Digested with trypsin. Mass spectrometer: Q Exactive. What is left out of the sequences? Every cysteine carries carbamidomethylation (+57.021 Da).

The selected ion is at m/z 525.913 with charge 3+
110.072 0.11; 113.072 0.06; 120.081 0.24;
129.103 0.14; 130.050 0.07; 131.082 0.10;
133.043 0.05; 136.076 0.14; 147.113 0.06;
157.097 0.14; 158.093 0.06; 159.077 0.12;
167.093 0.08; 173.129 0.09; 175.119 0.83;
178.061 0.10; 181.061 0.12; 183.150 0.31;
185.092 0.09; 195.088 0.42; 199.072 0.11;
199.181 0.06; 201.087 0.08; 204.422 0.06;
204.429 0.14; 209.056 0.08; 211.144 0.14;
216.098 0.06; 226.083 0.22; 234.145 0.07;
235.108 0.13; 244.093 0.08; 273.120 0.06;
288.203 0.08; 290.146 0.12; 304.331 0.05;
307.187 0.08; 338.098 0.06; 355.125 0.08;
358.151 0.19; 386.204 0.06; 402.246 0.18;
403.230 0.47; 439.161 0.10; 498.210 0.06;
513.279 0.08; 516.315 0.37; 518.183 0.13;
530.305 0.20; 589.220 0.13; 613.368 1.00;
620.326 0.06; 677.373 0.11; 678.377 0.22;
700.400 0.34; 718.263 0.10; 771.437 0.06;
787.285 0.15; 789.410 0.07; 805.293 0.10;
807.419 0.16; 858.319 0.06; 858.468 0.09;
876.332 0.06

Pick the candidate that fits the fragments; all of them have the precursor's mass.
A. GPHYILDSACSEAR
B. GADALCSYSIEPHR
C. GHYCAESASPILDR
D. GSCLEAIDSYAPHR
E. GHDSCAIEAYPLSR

C, GHYCAESASPILDR.

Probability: 0.99
Identified fragments: 110.072 immonium H, 131.082 internal SA-CO, 133.043 immonium C(cam), 136.076 immonium Y, 157.097 internal SP-CO, 158.093 y1-NH3, 159.077 internal SA, 167.093 a2, 175.119 y1, 183.150 internal PI-CO, 185.092 internal SP, 195.088 b2, 201.087 internal AE, 211.144 internal PI, 273.120 y2-NH3, 290.146 y2, 307.187 y5^2, 358.151 b3, 386.204 y3-NH3, 403.230 y3, 516.315 y4, 518.183 b4, 589.220 b5, 613.368 y5, 700.400 y6, 718.263 b6, 771.437 y7, 787.285 b7-H2O, 805.293 b7, 858.319 b8-H2O, 858.468 y8, 876.332 b8